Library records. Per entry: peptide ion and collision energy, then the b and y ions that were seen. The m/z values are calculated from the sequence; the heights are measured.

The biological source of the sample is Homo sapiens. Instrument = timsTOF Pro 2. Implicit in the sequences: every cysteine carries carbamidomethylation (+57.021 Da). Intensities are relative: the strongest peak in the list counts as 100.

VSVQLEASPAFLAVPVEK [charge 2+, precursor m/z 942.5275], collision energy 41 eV
m/z:276.155 I:46.1 annotation:y2
m/z:414.235 I:72.7 annotation:b4
m/z:472.277 I:100.0 annotation:y4
m/z:527.319 I:57.3 annotation:b5
m/z:571.345 I:71.8 annotation:y5
m/z:642.382 I:41.0 annotation:y6
m/z:656.361 I:65.8 annotation:b6
m/z:727.398 I:37.6 annotation:b7
m/z:755.466 I:46.1 annotation:y7
m/z:814.430 I:31.6 annotation:b8
m/z:982.520 I:9.4 annotation:b10
m/z:1070.625 I:58.1 annotation:y10
m/z:1129.589 I:60.7 annotation:b11
m/z:1157.656 I:60.7 annotation:y11
m/z:1228.694 I:49.6 annotation:y12
m/z:1242.673 I:32.5 annotation:b12
m/z:1313.710 I:9.4 annotation:b13
m/z:1357.736 I:49.6 annotation:y13
m/z:1412.778 I:17.9 annotation:b14
m/z:1470.820 I:10.3 annotation:y14

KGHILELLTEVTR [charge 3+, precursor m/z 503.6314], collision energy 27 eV
m/z:323.183 I:49.6 annotation:b3
m/z:339.700 I:61.1 annotation:b6²⁺
m/z:375.235 I:77.9 annotation:y3
m/z:396.242 I:80.5 annotation:b7²⁺
m/z:436.267 I:44.2 annotation:b4
m/z:504.278 I:48.7 annotation:y4
m/z:549.351 I:38.9 annotation:b5
m/z:605.325 I:100.0 annotation:y5
m/z:662.385 I:48.7 annotation:y11²⁺
m/z:678.393 I:62.0 annotation:b6
m/z:718.409 I:45.1 annotation:y6
m/z:791.477 I:57.5 annotation:b7
m/z:831.493 I:37.2 annotation:y7
m/z:904.561 I:35.4 annotation:b8
m/z:960.536 I:64.6 annotation:y8
m/z:1005.609 I:45.1 annotation:b9
m/z:1073.620 I:67.2 annotation:y9

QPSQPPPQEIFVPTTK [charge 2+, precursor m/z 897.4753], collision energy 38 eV
m/z:313.151 I:41.1 annotation:b3
m/z:441.209 I:100.0 annotation:b4
m/z:446.261 I:52.6 annotation:y4
m/z:538.262 I:43.2 annotation:b5
m/z:545.329 I:36.8 annotation:y5
m/z:692.398 I:67.4 annotation:y6
m/z:805.482 I:77.9 annotation:y7
m/z:934.524 I:67.4 annotation:y8
m/z:1159.636 I:23.2 annotation:y10
m/z:1256.688 I:55.8 annotation:y11
m/z:1353.741 I:87.4 annotation:y12

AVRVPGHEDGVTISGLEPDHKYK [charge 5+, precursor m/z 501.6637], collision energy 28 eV
m/z:327.214 I:36.1 annotation:b3
m/z:359.211 I:67.2 annotation:b7²⁺
m/z:426.282 I:90.2 annotation:b4
m/z:438.271 I:9.0 annotation:y3
m/z:481.246 I:70.5 annotation:b9²⁺
m/z:509.757 I:41.8 annotation:b10²⁺
m/z:523.335 I:39.4 annotation:b5
m/z:543.783 I:49.2 annotation:y9²⁺
m/z:559.291 I:100.0 annotation:b11²⁺
m/z:575.330 I:19.7 annotation:y4
m/z:580.357 I:8.2 annotation:b6
m/z:587.299 I:41.0 annotation:y10²⁺
m/z:609.815 I:50.0 annotation:b12²⁺
m/z:666.357 I:30.3 annotation:b13²⁺
m/z:690.357 I:51.7 annotation:y5
m/z:717.415 I:39.4 annotation:b7
m/z:787.410 I:42.6 annotation:y6
m/z:846.458 I:45.9 annotation:b8
m/z:916.452 I:44.3 annotation:y7
m/z:1029.536 I:45.9 annotation:y8

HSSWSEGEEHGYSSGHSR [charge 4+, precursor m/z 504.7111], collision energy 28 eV
m/z:228.619 I:29.2 annotation:y4²⁺
m/z:262.151 I:16.8 annotation:y2
m/z:312.130 I:22.6 annotation:b3
m/z:386.156 I:13.5 annotation:b7²⁺
m/z:399.210 I:50.1 annotation:y3
m/z:425.694 I:21.8 annotation:y8²⁺
m/z:456.231 I:38.0 annotation:y4
m/z:494.223 I:71.3 annotation:y9²⁺
m/z:498.210 I:20.1 annotation:b4
m/z:543.263 I:45.7 annotation:y5
m/z:558.745 I:15.7 annotation:y10²⁺
m/z:583.729 I:30.6 annotation:b10²⁺
m/z:585.242 I:44.4 annotation:b5
m/z:612.239 I:24.0 annotation:b11²⁺
m/z:623.266 I:29.8 annotation:y11²⁺
m/z:630.295 I:100.0 annotation:y6
m/z:651.777 I:89.8 annotation:y12²⁺
m/z:693.771 I:29.2 annotation:b12²⁺
m/z:714.284 I:14.3 annotation:b6
m/z:716.298 I:51.8 annotation:y13²⁺
m/z:737.287 I:11.8 annotation:b13²⁺
m/z:759.814 I:51.0 annotation:y14²⁺
m/z:771.306 I:33.1 annotation:b7
m/z:780.803 I:10.7 annotation:b14²⁺
m/z:793.359 I:24.0 annotation:y7
m/z:809.314 I:7.2 annotation:b15²⁺
m/z:850.380 I:59.2 annotation:y8
m/z:852.854 I:36.1 annotation:y15²⁺
m/z:896.370 I:14.1 annotation:y16²⁺
m/z:900.348 I:36.6 annotation:b8
m/z:921.359 I:9.6 annotation:b17²⁺
m/z:987.439 I:18.2 annotation:y9
m/z:1029.391 I:21.8 annotation:b9
m/z:1116.482 I:8.0 annotation:y10
m/z:1166.450 I:13.5 annotation:b10
m/z:1302.546 I:7.7 annotation:y12
m/z:1431.588 I:7.4 annotation:y13

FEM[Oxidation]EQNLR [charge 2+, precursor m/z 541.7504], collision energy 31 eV
m/z:277.118 I:1.1 annotation:b2
m/z:288.203 I:7.9 annotation:y2
m/z:402.246 I:1.7 annotation:y3
m/z:424.154 I:8.7 annotation:b3
m/z:530.305 I:37.0 annotation:y4
m/z:553.196 I:2.3 annotation:b4
m/z:659.347 I:69.2 annotation:y5
m/z:681.255 I:2.1 annotation:b5
m/z:795.298 I:1.3 annotation:b6
m/z:806.383 I:100.0 annotation:y6
m/z:908.382 I:1.0 annotation:b7
m/z:935.425 I:26.6 annotation:y7

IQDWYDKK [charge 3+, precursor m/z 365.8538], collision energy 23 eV
m/z:275.208 I:36.1 annotation:y2
m/z:390.235 I:52.2 annotation:y3
m/z:427.706 I:100.0 annotation:y6²⁺
m/z:553.298 I:86.5 annotation:y4
m/z:739.377 I:36.1 annotation:y5
m/z:854.404 I:31.0 annotation:y6

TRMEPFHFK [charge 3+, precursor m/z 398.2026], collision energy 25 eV
m/z:258.156 I:9.1 annotation:b2
m/z:294.181 I:29.4 annotation:y2
m/z:338.184 I:55.0 annotation:y5²⁺
m/z:381.684 I:35.1 annotation:b6²⁺
m/z:389.197 I:40.3 annotation:b3
m/z:431.240 I:32.0 annotation:y3
m/z:450.213 I:42.4 annotation:b7²⁺
m/z:518.239 I:100.0 annotation:b4
m/z:523.747 I:18.2 annotation:b8²⁺
m/z:578.309 I:13.9 annotation:y4
m/z:615.292 I:31.6 annotation:b5
m/z:675.361 I:16.9 annotation:y5
m/z:762.360 I:30.7 annotation:b6
m/z:899.419 I:10.8 annotation:b7

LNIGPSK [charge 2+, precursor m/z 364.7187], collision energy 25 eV
m/z:234.145 I:79.2 annotation:y2
m/z:331.198 I:81.2 annotation:y3
m/z:341.218 I:66.7 annotation:b3
m/z:388.219 I:63.5 annotation:y4
m/z:398.240 I:100.0 annotation:b4
m/z:501.303 I:83.3 annotation:y5
m/z:582.325 I:66.7 annotation:b6
m/z:615.346 I:87.5 annotation:y6